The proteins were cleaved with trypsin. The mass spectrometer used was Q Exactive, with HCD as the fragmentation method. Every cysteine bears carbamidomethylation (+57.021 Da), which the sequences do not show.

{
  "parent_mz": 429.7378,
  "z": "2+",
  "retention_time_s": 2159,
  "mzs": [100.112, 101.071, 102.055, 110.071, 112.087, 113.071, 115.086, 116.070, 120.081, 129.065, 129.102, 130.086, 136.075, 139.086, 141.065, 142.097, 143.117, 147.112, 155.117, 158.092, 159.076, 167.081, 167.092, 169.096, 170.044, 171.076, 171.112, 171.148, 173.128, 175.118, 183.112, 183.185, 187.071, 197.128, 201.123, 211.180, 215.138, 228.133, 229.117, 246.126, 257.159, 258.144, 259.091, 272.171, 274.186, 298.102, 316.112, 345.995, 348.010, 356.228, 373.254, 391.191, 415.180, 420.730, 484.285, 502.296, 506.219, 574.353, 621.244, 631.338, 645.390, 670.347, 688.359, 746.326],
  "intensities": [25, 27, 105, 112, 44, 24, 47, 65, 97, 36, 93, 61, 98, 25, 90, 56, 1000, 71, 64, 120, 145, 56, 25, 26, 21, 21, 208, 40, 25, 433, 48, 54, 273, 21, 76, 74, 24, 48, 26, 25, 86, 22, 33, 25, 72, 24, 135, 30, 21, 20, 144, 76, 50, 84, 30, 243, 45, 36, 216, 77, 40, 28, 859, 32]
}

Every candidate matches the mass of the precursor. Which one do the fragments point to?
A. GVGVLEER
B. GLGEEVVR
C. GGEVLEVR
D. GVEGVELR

Select B (GLGEEVVR). A count of matched b and y ions gives 1 for A, 8 for B, 2 for C and 1 for D.

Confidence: very high
Matched peaks: {"a2": 143.117, "y6": 688.359, "y1": 175.118, "internal-GE": 187.071, "y4": 502.296, "b2": 171.112, "internal-GE-CO": 159.076, "y3": 373.254, "internal-GEE": 316.112, "y1-NH3": 158.092, "imm. E": 102.055, "y2-NH3": 257.159, "p-H2O++": 420.730, "y5": 631.338, "internal-EV-CO": 201.123, "y2": 274.186, "internal-GEEV": 415.180, "b3": 228.133, "imm. R-NH3": 112.087, "internal-EE": 259.091, "y4-H2O": 484.285, "y6-H2O": 670.347, "internal-EV": 229.117, "internal-GEE-H2O": 298.102, "y3-NH3": 356.228}